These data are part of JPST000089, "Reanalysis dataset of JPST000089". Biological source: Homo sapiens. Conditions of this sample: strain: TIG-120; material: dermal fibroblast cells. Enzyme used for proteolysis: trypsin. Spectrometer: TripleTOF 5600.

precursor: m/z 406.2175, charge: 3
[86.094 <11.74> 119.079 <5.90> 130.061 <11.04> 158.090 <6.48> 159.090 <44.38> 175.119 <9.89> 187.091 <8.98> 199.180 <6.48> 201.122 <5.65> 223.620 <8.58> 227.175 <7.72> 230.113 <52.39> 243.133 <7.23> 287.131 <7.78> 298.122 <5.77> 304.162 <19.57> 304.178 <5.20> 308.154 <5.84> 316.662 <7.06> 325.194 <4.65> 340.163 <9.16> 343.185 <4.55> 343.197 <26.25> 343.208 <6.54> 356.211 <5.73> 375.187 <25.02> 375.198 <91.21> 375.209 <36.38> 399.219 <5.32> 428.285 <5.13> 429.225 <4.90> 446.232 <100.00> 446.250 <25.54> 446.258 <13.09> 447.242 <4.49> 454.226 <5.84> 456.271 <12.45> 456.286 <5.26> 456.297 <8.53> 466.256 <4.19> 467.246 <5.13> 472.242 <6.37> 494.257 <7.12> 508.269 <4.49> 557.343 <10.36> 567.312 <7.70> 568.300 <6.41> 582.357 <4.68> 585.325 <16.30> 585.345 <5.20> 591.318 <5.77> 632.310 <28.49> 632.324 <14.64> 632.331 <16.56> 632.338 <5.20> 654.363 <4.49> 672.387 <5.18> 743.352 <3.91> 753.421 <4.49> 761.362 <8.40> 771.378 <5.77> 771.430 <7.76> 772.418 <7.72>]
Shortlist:
1) TQILEWAAER	0.99
Modifications: none
Molecular formula: C54H85N15O17
Mass error: +4.8 ppm
Share of listed intensity explained: 62%
Protein match: Endoglin (ENG, P17813)
Organism: Homo sapiens
Precursor neutral mass: 1215.631 Da
Peak identities: [(175.119, "y1"), (304.162, "y2"), (375.198, "y3"), (446.232, "y4"), (223.620, "y4++"), (632.310, "y5"), (316.662, "y5++"), (761.362, "y6"), (494.257, "y8++"), (230.113, "b2"), (343.197, "b3"), (456.286, "b4"), (585.325, "b5"), (158.090, "y1-NH3"), (287.131, "y2-NH3"), (308.154, "y5-NH3++"), (743.352, "y6-H2O"), (325.194, "b3-H2O"), (567.312, "b5-H2O"), (568.300, "b5-NH3"), (428.285, "a4"), (199.180, "int(IL-CO)"), (227.175, "int(IL)"), (243.133, "int(LE)"), (356.211, "int(ILE)"), (86.094, "imm. L/I"), (159.090, "imm. W"), (447.242, "y4 13C")]